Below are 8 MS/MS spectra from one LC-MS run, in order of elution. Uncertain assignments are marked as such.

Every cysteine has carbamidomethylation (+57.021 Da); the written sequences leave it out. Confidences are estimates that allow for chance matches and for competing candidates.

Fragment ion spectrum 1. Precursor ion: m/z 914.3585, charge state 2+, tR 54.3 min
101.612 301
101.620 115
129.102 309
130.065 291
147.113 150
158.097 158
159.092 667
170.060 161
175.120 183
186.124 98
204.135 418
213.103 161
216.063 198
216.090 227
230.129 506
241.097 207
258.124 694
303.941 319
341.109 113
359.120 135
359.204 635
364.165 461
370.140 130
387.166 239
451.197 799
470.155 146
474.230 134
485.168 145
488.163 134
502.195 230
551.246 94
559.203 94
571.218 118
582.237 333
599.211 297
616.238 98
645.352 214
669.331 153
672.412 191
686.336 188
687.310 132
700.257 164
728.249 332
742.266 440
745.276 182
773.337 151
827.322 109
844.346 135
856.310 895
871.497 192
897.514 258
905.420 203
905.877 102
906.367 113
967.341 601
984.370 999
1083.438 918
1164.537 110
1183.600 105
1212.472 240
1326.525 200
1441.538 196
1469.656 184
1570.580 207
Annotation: y1 at 147.113, y2 at 204.135, y3 at 364.165, y4 at 451.197, y5 at 582.237, y6 at 742.266, y7 at 856.310, y8 at 984.370, y9 at 1083.438, y10 at 1212.472, y11 at 1326.525, y12 at 1441.538, y13 at 1570.580, b2 at 258.124, b3 at 387.166, b4 at 502.195, b5 at 616.238, b6 at 745.276, b7 at 844.346, y1-H2O at 129.102, y2-H2O at 186.124, y8-NH3 at 967.341, b5-NH3 at 599.211, b6-NH3 at 728.249, b7-NH3 at 827.322, a2 at 230.129, EDN-H2O internal at 341.109, EDN internal at 359.120, EDNE internal at 488.163, immonium W at 159.092
Interpretation: WAEDNEVQNCMSCGK
Assignment confidence: near certain
Intensity explained: 64% | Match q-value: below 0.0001 | Neutral mass: 1826.702 Da

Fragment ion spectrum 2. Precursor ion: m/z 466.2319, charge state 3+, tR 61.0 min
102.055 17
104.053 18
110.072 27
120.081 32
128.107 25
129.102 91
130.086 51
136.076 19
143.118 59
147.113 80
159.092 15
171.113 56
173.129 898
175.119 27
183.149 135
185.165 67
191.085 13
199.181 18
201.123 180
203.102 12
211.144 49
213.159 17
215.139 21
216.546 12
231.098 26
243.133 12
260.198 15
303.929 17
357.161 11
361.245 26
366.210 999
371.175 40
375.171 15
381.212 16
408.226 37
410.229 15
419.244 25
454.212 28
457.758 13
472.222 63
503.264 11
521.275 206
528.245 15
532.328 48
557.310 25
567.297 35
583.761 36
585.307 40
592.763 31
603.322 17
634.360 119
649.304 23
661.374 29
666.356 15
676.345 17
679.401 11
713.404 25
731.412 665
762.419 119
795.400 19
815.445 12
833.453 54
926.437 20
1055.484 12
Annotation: y1 at 147.113, y5 at 666.356, y6 at 795.400, y7 at 926.437, y8 at 1055.484, y8^2 at 528.245, y9^2 at 592.763, y10^2 at 649.304, b2 at 213.159, y1-H2O at 129.102, y1-NH3 at 130.086, y9-H2O^2 at 583.761, a2 at 185.165, immonium E at 102.055, immonium M at 104.053, immonium F at 120.081
Interpretation: VLEEMESRFEK
Assignment confidence: very likely
Intensity explained: 11% | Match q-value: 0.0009 | Neutral mass: 1395.674 Da

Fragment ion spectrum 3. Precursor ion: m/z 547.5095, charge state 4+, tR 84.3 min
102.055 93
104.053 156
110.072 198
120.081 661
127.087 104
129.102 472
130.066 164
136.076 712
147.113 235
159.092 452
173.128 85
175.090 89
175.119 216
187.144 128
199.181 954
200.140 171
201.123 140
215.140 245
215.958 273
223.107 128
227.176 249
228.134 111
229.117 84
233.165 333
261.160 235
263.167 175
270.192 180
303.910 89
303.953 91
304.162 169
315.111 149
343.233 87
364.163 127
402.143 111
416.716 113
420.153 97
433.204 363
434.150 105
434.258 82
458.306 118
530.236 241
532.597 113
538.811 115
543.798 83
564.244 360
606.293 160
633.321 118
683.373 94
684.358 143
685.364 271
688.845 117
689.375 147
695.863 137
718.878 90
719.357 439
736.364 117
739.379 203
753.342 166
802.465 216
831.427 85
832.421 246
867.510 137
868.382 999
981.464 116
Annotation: y1 at 175.119, y2 at 304.162, y3 at 433.204, y4 at 564.244, b2 at 270.192, b11^2 at 719.357, b2-NH3^2 at 127.087, immonium E at 102.055, immonium M at 104.053, immonium H at 110.072, immonium Y at 136.076, immonium W at 159.092
Interpretation: RIPWQNYHLNDWMEER
Assignment confidence: very likely
Intensity explained: 25% | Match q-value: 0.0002 | Neutral mass: 2186.009 Da

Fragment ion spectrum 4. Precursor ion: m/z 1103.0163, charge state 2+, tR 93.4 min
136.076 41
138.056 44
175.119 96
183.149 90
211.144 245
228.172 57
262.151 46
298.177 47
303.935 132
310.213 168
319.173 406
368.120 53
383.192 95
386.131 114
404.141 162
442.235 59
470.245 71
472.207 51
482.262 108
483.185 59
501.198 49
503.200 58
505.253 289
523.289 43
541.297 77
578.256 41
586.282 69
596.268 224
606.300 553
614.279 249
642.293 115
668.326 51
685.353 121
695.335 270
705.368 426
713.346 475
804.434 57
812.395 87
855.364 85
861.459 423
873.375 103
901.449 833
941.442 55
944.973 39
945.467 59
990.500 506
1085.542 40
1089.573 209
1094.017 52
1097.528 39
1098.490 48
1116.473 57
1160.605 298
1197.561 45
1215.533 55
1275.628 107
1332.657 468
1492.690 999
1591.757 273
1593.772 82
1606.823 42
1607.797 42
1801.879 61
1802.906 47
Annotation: y1 at 175.119, y2 at 262.151, y3 at 319.173, y4 at 505.253, y5 at 606.300, y6 at 705.368, y7 at 804.434, y8 at 861.459, y9 at 990.500, y10 at 1089.573, y11 at 1160.605, y12 at 1275.628, y13 at 1332.657, y14 at 1492.690, y15 at 1591.757, y17 at 1801.879, y17^2 at 901.449, y18^2 at 944.973, b5 at 404.141, b6 at 501.198, b7 at 614.279, b8 at 713.346, b9 at 873.375, b12 at 1116.473, b13 at 1215.533, b5-H2O at 386.131, b6-H2O at 483.185, b7-H2O at 596.268, b8-H2O at 695.335, b9-H2O at 855.364, a7 at 586.282, a8 at 685.353, p-H2O^2 at 1094.017, PL-CO internal at 183.149, PL internal at 211.144, SPL internal at 298.177, PLV internal at 310.213, PLVC internal at 470.245, PLVCGD internal at 642.293, y18^2 isotope at 945.467
Interpretation: GDSGSPLVCGDAVEGVVTWGSR
Assignment confidence: near certain
Intensity explained: 86% | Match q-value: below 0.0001 | Neutral mass: 2204.018 Da

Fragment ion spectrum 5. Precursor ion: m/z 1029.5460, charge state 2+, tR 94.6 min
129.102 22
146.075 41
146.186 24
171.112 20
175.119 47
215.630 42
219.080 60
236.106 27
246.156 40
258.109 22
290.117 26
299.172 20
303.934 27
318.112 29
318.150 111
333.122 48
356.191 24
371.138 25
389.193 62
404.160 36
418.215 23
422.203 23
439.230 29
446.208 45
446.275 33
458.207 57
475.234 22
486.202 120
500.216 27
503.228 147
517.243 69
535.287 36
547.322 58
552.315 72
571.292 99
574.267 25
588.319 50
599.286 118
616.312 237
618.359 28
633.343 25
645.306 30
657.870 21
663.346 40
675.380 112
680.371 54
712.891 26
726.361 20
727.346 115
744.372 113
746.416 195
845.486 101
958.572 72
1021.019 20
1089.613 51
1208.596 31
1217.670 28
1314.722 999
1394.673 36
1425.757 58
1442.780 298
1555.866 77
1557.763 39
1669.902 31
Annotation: y1 at 175.119, y2 at 246.156, y4 at 446.275, y5 at 547.322, y6 at 618.359, y7 at 675.380, y8 at 746.416, y9 at 845.486, y10 at 958.572, y11 at 1089.613, y12 at 1217.670, y13 at 1314.722, y13^2 at 657.870, y14 at 1442.780, y15 at 1555.866, y16 at 1669.902, b2 at 171.112, b3 at 318.150, b5 at 503.228, b6 at 616.312, b7 at 744.372, y14-NH3 at 1425.757, y14-H2O^2 at 712.891, b5-CH4SO at 439.230, b5-NH3 at 486.202, b6-CH4SO at 552.315, b6-NH3 at 599.286, b7-CH4SO at 680.371, b7-H2O at 726.361, b7-NH3 at 727.346, a5 at 475.234, a6 at 588.319, AM[+15.9949] internal at 219.080, AM[+15.9949]A internal at 290.117, ANI internal at 299.172, M[+15.9949]AN internal at 333.122, NIQ internal at 356.191, AM[+15.9949]AN internal at 404.160, M[+15.9949]ANI internal at 446.208
Interpretation: VAM[+15.9949]ANIQPQMLVAGATSIAR
Assignment confidence: near certain
Intensity explained: 81% | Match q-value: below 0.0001 | Neutral mass: 2057.077 Da

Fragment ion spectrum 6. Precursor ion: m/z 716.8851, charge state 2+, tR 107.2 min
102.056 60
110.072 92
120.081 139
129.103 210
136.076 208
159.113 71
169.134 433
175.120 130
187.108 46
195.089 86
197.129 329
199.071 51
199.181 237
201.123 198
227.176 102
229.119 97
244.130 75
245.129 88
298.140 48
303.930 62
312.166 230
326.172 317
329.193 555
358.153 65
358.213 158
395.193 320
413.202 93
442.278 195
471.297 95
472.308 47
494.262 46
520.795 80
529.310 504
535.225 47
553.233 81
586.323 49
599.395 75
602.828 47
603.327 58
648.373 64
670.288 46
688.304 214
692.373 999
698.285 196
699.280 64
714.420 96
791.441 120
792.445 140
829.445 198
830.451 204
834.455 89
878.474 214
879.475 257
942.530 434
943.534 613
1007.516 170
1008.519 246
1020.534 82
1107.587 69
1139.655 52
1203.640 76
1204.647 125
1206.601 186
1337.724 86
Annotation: y6 at 648.373, y7 at 834.455, y8 at 1020.534, y10 at 1206.601, b2 at 227.176, y1-H2O at 129.103, a2 at 199.181, immonium E at 102.056, immonium Y at 136.076
Interpretation: ILGEWWYALGPK
Assignment confidence: very likely
Intensity explained: 11% | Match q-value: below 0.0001 | Neutral mass: 1431.756 Da
Further peaks fit a co-eluting peptide: DLDKPFLLPVESVYSIPGR, 3+, precursor 715.72. Ions: y1 at 175.120, b2 at 229.119, y3 at 329.193, y4 at 442.278, y5 at 529.310, y6 at 692.373, y7 at 791.441, b7 at 829.445, y8 at 878.474, b8 at 942.530, y9 at 1007.516, y11 at 1203.640

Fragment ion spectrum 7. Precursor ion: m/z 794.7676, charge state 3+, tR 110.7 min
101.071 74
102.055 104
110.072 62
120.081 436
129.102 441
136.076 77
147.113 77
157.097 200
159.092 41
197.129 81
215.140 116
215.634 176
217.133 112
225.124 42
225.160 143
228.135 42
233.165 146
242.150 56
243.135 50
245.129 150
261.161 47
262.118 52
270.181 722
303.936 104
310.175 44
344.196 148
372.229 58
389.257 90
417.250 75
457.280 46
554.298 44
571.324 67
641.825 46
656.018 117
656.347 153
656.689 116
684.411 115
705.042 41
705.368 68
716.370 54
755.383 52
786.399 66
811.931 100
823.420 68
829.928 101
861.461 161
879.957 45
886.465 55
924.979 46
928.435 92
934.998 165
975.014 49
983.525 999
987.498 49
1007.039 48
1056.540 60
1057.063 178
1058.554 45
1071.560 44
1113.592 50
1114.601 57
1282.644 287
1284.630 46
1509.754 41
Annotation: y7 at 716.370, y9 at 928.435, y10 at 1056.540, y12 at 1282.644, y12^2 at 641.825, y14 at 1509.754, y14^2 at 755.383, y15^2 at 811.931, y16^2 at 861.461, y17^2 at 934.998, y18^2 at 983.525, y19^2 at 1057.063, y19^3 at 705.042, y20^2 at 1113.592, b2 at 157.097, b3 at 270.181, b4 at 417.250, y3-H2O at 228.135, y18-NH3^2 at 975.014, a2 at 129.102, a4 at 389.257, FP-CO internal at 217.133, LF-CO internal at 233.165, FP internal at 245.129, LF internal at 261.161, PFV internal at 344.196, VLFP internal at 457.280, PFVLN internal at 571.324, PFVLNL internal at 684.411, immonium Q at 101.071, immonium E at 102.055, immonium F at 120.081
Interpretation: GVLFPFVLNLPEKPDRGEQGAV
Assignment confidence: near certain
Intensity explained: 70% | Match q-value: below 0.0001 | Neutral mass: 2381.281 Da

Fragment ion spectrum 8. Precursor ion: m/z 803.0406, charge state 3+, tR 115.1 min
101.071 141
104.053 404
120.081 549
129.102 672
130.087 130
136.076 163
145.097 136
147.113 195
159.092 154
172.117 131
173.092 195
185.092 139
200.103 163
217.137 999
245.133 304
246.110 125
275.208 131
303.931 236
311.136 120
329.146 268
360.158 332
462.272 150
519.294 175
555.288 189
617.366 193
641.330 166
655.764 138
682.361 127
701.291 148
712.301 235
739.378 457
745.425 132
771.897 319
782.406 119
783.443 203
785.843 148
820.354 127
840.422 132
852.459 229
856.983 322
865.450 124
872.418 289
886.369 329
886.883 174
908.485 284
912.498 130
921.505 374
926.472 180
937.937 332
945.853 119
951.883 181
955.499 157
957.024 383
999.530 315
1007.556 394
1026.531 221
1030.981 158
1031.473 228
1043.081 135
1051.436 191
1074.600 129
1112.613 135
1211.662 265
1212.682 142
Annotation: y1 at 147.113, y6 at 617.366, y7 at 745.425, y8 at 908.485, y15^2 at 872.418, y16^2 at 937.937, y17^2 at 1030.981, b3 at 246.110, y1-H2O at 129.102, y1-NH3 at 130.087, y15-CH4SO^2 at 840.422, b4-H2O at 329.146, immonium Q at 101.071, immonium M at 104.053, immonium Y at 136.076, immonium W at 159.092
Interpretation: SGTTWMSEIMDM[+15.9949]IYQGGKLDK
Assignment confidence: toss-up
Also possible: SGTTWMSEIM[+15.9949]DMIYQGGKLDK (long shot)
The site of the modification is ambiguous.
Neutral mass: 2406.100 Da

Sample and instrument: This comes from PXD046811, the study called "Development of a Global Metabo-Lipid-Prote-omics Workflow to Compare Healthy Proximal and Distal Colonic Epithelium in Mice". The sample comes from Mus musculus. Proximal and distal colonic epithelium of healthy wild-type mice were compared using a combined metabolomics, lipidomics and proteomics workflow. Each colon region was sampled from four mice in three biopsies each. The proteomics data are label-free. Sample conditions: genotype: wild type; health: healthy. The proteins were cleaved with trypsin. Run on Q Exactive HF-X, fragmented with HCD.